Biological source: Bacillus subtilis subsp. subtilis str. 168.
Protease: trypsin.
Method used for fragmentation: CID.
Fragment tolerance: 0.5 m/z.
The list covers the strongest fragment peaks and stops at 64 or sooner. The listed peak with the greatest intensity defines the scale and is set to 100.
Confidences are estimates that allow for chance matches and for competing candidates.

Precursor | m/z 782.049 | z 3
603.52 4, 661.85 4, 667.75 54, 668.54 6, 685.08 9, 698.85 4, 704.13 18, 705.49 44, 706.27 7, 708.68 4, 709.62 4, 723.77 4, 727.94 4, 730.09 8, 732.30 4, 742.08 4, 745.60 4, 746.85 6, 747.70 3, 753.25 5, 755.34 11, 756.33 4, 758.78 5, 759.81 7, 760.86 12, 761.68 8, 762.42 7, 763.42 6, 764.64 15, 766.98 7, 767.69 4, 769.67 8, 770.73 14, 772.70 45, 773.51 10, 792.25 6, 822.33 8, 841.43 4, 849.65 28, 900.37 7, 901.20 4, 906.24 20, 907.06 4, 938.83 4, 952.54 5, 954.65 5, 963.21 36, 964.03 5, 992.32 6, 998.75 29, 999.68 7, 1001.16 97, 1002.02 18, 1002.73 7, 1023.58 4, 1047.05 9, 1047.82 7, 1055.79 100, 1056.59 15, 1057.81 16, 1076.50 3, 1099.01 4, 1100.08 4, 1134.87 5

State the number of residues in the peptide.
19 residues in total.

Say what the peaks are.
685.08 [y10^2+], 704.13 [y17^3+ or b12-17^2+], 762.42 [b7], 822.33 [y6], 849.65 [y13^2+], 906.24 [y14^2+], 963.21 [y15^2+], 998.75 [y16^2+], 1055.79 [y17^2+]

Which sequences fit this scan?
SFNANLDTLYRQVIM[Oxidation]DHYK
Certainty: 99%